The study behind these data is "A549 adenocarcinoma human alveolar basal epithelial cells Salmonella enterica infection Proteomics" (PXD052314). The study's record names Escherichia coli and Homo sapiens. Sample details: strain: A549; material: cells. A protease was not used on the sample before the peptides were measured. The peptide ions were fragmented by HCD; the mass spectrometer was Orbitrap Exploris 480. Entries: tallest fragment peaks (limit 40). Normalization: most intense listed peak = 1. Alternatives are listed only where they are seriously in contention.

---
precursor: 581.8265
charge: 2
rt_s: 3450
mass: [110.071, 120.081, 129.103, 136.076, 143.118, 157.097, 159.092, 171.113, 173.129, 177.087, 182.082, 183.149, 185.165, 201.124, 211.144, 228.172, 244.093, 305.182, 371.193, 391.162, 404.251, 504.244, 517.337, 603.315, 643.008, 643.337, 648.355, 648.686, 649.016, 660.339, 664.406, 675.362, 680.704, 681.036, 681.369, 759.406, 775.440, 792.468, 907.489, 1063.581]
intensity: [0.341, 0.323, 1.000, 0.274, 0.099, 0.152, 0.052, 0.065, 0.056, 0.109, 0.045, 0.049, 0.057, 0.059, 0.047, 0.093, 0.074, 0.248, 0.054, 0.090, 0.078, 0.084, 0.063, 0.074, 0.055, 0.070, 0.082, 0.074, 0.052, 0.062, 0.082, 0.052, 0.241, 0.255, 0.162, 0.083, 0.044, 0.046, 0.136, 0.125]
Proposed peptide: VGVDQFLVKTG (confidence 99%)
Calculated monoisotopic mass: 1161.6394 Da; Cleavages seen: 9 of 10; Taxon: Homo sapiens; Observed mass: 1161.638 Da
Annotation: a2 129.103; F immonium 120.081; y3 305.182; b2 157.097; y8 907.489; y10 1063.581; y2 177.087; a3 228.172; int(DQF) 391.162; int(DQFL) 504.244; b7 759.406; y6 664.406; y4 404.251; int(DQ) 244.093; y5 517.337; b4 371.193; y7 792.468; y7-17 775.440